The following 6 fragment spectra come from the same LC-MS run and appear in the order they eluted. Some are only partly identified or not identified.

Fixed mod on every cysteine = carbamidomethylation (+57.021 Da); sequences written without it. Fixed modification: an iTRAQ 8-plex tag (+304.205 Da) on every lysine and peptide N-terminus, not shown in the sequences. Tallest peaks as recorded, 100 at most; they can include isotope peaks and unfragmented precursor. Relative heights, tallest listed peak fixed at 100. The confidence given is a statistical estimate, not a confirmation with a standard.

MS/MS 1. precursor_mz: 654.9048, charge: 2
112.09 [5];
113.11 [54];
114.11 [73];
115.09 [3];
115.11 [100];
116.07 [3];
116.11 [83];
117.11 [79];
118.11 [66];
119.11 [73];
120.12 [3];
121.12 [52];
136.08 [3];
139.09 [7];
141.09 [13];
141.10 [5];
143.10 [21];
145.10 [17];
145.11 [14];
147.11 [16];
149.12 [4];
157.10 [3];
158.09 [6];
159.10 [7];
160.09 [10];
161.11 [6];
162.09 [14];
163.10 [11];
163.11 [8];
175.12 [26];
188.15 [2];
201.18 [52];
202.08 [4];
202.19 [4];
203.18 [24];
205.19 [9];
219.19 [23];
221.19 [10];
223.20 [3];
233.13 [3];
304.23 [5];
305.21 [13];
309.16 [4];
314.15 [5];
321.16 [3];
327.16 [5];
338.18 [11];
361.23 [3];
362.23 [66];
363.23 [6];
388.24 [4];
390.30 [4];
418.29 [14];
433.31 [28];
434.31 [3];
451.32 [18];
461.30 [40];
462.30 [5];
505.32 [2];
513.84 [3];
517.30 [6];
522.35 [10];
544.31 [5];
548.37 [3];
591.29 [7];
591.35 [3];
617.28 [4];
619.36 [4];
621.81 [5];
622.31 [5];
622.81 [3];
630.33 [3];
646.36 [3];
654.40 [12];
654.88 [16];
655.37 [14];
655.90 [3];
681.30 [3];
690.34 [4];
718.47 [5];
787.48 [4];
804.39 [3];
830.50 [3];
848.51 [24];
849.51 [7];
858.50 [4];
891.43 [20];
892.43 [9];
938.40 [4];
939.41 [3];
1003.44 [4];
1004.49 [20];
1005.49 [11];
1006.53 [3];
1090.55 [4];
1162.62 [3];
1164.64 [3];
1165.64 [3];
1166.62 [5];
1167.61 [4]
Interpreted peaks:
- reporter, 113.11
- reporter, 114.11
- reporter, 115.11
- reporter, 116.11
- reporter, 117.11
- reporter, 118.11
- reporter, 119.11
- reporter, 120.12
- reporter, 121.12
- whole tag, 305.21
- int PTQ-18, 309.16
- int PTQ, 327.16
- b_1, 362.23
- b_1 13C, 363.23
- a_2, 433.31
- a_2 13C, 434.31
- y_1, 451.32
- b_2, 461.30
- b_2 13C, 462.30
- y_2-17, 505.32
- y_2, 522.35
- y_5-18, 830.50
- y_5, 848.51
- y_5 13C, 849.51
- b_6, 858.50
Interpretation: GVPTQAK, probability 90%
Molecular formula: C44[13C]14H101N15[15N]2O16 | Protein: Transforming growth factor beta-1-induced transcript 1 protein (TGFB1I1, O43294)
Apparently also in the isolation window: ISNVGSNSAR [z=2] - y_1 175.12, y_6 591.29, b_3 619.36, y_7 690.34, y_8 804.39, y_9 891.43

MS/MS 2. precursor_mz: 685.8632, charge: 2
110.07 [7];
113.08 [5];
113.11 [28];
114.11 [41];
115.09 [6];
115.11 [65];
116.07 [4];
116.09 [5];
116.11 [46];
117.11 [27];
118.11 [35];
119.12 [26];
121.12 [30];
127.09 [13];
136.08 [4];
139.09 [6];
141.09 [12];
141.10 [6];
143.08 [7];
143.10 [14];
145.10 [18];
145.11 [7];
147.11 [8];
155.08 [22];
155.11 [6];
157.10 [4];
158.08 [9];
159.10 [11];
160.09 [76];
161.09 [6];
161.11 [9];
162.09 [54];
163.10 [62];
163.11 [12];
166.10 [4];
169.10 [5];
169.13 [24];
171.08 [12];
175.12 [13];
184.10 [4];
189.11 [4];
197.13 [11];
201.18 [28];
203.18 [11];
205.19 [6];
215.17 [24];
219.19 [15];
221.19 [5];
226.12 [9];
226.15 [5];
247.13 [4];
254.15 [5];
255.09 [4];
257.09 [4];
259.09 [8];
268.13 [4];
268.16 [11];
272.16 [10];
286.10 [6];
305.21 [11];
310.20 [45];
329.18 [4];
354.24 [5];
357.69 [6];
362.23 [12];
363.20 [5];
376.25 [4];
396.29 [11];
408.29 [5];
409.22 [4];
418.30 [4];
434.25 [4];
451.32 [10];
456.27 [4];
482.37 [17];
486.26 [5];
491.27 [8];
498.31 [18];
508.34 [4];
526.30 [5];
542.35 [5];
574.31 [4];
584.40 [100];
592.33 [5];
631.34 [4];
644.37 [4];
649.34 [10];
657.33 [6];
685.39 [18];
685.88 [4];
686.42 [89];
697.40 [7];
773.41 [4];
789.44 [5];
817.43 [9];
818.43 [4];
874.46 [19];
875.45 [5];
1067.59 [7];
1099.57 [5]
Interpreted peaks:
- reporter, 113.11
- reporter, 114.11
- reporter, 115.11
- reporter, 116.11
- reporter, 117.11
- reporter, 118.11
- reporter, 119.12
- reporter, 121.12
- y_1, 175.12
- b_1, 376.25
- y_4-17, 409.22
- b_3-18, 574.31
- b_3, 592.33
- a_6, 789.44
- b_6, 817.43
- b_6 13C, 818.43
- b_7, 874.46
- b_7 13C, 875.45
- b_10, 1099.57
Interpretation: AESPAGGAPGPR, probability 50% / something else, probability 50%

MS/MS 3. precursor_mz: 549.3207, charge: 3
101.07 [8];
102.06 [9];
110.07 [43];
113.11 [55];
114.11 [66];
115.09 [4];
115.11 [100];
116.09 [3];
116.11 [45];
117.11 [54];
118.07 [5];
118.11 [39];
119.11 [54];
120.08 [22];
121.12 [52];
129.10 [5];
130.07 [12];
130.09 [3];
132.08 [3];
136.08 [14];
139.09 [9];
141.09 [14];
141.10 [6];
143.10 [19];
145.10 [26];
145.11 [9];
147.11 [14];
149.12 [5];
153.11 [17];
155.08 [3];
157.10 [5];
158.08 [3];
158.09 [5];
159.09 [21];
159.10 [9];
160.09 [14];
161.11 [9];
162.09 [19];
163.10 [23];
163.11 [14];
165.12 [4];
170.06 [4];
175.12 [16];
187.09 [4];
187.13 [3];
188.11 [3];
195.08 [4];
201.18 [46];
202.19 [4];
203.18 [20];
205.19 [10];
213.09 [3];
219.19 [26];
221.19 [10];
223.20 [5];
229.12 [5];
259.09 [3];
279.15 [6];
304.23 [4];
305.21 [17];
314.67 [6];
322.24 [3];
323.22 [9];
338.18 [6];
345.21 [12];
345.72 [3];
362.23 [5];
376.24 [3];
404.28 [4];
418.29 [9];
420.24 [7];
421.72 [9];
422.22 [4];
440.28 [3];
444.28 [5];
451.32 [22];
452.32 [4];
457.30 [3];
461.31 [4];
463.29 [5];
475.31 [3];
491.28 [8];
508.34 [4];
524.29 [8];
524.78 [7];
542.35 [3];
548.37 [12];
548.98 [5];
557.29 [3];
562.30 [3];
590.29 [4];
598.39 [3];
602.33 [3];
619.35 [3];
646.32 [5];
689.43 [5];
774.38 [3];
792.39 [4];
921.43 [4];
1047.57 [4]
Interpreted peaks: -
Interpretation: no reliable match

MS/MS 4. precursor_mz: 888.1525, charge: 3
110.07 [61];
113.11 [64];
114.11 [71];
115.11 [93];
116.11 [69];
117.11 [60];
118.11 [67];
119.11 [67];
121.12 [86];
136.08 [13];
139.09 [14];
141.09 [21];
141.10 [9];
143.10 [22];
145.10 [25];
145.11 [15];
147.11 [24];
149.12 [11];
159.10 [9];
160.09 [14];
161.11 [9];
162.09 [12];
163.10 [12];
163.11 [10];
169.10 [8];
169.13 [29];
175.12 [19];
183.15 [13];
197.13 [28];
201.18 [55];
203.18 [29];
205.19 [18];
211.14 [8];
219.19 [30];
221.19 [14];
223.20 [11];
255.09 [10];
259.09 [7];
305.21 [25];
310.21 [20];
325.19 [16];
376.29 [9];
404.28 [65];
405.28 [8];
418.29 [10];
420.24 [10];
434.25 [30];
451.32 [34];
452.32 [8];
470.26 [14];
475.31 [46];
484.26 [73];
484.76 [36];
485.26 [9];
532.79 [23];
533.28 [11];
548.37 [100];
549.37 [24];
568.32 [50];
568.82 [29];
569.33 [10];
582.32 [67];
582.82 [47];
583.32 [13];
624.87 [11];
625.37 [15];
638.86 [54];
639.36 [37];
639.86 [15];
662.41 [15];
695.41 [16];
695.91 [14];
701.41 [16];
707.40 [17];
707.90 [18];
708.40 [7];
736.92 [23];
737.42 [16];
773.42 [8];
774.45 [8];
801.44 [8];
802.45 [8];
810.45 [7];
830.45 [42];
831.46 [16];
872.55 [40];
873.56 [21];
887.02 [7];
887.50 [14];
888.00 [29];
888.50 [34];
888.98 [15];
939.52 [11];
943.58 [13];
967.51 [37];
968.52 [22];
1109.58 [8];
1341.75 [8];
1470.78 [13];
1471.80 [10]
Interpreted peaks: -
Interpretation: no peptide assigned

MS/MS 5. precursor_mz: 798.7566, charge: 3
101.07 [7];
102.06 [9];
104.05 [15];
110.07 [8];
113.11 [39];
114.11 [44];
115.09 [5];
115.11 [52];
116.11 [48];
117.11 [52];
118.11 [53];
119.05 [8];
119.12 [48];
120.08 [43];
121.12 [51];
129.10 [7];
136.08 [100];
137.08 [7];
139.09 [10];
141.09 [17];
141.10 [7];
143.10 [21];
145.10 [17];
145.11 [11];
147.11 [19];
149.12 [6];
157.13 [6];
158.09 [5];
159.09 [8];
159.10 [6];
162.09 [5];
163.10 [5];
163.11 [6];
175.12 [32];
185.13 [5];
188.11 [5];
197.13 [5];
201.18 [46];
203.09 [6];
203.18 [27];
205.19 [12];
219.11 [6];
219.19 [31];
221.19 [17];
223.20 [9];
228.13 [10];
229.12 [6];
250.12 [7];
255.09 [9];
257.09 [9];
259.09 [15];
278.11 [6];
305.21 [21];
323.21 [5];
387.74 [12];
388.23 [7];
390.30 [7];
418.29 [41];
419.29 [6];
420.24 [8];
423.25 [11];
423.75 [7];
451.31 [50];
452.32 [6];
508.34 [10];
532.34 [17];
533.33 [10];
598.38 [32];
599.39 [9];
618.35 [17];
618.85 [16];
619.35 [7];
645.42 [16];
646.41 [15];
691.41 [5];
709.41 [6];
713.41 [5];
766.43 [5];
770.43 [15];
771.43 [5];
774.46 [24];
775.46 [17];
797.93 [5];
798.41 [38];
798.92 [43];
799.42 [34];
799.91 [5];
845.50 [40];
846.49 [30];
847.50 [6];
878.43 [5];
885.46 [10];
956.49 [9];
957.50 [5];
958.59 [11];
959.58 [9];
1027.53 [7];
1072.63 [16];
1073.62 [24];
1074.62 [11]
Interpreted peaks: -
Interpretation: unassigned
A peptide near this m/z would explain some peaks: LNLEAINYMAADGDFK [z=3] - y_1 451.31, b_2 532.34, y_2 598.38, y_3 713.41, y_4 770.43, b_4 774.46, b_5 845.50, y_5 885.46, b_6 958.59, y_7 1027.53, b_7 1072.63

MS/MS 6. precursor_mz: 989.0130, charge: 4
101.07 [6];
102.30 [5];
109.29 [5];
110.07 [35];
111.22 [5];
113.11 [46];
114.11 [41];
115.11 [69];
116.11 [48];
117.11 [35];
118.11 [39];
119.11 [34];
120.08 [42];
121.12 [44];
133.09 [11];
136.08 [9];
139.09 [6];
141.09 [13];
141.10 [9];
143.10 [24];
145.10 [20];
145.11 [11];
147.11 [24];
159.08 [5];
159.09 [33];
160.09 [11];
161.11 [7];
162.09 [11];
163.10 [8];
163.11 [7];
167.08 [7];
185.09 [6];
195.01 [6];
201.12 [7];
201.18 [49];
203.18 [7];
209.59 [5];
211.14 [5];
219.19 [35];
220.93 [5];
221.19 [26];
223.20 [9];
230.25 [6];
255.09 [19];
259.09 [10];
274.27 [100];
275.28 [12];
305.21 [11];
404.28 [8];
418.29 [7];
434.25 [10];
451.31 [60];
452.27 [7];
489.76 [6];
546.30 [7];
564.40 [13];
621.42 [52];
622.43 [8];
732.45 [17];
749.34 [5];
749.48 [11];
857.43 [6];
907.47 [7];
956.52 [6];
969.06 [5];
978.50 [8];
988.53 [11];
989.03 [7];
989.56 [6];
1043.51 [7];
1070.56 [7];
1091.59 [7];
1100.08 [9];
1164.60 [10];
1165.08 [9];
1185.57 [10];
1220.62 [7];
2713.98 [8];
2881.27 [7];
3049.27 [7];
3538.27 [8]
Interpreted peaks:
- immonium Q, 101.07
- reporter, 113.11
- reporter, 114.11
- reporter, 115.11
- reporter, 116.11
- reporter, 117.11
- reporter, 118.11
- reporter, 119.11
- reporter, 121.12
- immonium W, 159.09
- whole tag, 305.21
- y_1, 451.31
- b_1, 452.27
- y_2, 564.40
- y_3, 621.42
- y_3 13C, 622.43
- y_4-17, 732.45
- y_4, 749.48
- b_4, 857.43
- b_5, 956.52
- b_13^2, 1043.51
- b_6, 1070.56
- b_14^2, 1100.08
- b_15^2, 1164.60
- b_7, 1185.57
Interpretation: FFEEVNDPAKNDALEMVEETTWQGLK, probability 90%
Molecular formula: C156[13C]21H274N41[15N]3O55S | Protein: Very long-chain specific acyl-CoA dehydrogenase, mitochondrial (ACADVL, P49748)

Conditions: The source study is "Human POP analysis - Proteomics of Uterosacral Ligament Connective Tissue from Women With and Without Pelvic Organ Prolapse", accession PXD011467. The sample was sourced from Homo sapiens. The sample: material: uterosacral ligament connective tissue. Digest: trypsin. Instrument = Q Exactive.